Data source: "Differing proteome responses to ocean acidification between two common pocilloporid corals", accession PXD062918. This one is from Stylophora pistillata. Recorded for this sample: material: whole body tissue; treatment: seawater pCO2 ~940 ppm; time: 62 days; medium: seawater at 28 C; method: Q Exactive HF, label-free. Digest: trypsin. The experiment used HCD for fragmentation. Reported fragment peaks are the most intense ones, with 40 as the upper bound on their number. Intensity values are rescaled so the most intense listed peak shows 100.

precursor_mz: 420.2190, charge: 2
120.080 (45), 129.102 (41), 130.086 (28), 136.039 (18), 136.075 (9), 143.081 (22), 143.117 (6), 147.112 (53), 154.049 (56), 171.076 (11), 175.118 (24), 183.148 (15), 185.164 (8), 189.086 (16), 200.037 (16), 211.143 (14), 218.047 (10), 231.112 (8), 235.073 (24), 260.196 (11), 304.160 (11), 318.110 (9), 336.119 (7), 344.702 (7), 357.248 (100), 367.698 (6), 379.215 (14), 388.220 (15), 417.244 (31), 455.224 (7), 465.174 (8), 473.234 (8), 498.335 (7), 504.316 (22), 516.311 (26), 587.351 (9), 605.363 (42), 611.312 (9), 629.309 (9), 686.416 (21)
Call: SM[+15.9949]TFPLK
Match confidence: high, 99%
Modifications: oxidation on M2; Calculated mass: 838.4259 Da; Mass error: -2.9 ppm; Cleavages seen: 5 of 6; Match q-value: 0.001; From protein: non-specific serine/threonine protein kinase (Oxsr1, A0A2B4RNV7); Protein positions: 460-466; Taxon: Stylophora pistillata; Order not shown by the fragments: S1-M2
Annotation: 120.080 = immonium F; 129.102 = y1-H2O; 130.086 = y1-NH3; 147.112 = y1; 171.076 = b2-CH4SO; 183.148 = PL-CO internal; 211.143 = PL internal; 235.073 = b2; 260.196 = y2; 318.110 = b3-H2O; 336.119 = b3; 357.248 = y3; 367.698 = y6-H2O++; 388.220 = prec-CH4SO++; 465.174 = b4-H2O; 504.316 = y4; 587.351 = y5-H2O; 605.363 = y5